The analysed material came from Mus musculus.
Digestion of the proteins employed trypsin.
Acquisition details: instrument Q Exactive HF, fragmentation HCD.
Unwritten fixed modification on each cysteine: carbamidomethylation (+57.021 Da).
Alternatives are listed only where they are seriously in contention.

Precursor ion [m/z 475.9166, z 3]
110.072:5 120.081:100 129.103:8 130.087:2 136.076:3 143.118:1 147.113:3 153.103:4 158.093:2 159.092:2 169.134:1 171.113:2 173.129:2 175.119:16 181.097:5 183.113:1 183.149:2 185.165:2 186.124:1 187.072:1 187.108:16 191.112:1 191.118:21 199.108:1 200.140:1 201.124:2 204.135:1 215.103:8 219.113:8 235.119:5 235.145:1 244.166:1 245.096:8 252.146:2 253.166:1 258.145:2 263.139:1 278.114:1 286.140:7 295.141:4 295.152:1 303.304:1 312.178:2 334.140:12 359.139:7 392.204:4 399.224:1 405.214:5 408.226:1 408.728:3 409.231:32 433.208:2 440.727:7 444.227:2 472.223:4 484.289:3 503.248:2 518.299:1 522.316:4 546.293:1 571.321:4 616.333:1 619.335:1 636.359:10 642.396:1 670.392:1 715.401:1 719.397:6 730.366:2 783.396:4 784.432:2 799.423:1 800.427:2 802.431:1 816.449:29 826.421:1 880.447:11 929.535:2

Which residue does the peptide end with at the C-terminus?
R, that is, arginine.

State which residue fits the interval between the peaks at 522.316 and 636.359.
Between the peaks lies a gap of 114.043, matching asparagine (N), for which the residue mass is 114.043.

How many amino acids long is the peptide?
It has 12 residues.

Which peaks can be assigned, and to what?
110.072 immonium H, 120.081 immonium F, 158.093 y1-NH3, 175.119 y1, 187.072 int AD, 187.108 int DV-CO, 191.118 a2, 215.103 int DV, 219.113 b2, 235.119 int PH, 245.096 int PM(+15.99), 286.140 int ADV, 295.152 y2-NH3, 312.178 y2, 334.140 b3, 359.139 int PM(+15.99)N, 392.204 y6^2, 399.224 int ADVI, 405.214 a4, 408.728 y7-CH4SO^2, 409.231 y3, 433.208 b4, 440.727 y7^2, 472.223 int IPM(+15.99)N, 518.299 a5, 522.316 y4, 546.293 b5, 619.335 y5-NH3, 636.359 y5, 719.397 y6-CH4SO, 783.396 y6, 816.449 y7-CH4SO, 880.447 y7, 929.535 y8-CH4SO

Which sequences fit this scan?
FADVIPM(+15.99)NLPHR
Reliability: confident, 99%

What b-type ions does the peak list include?
b2, b3, b4 and b5.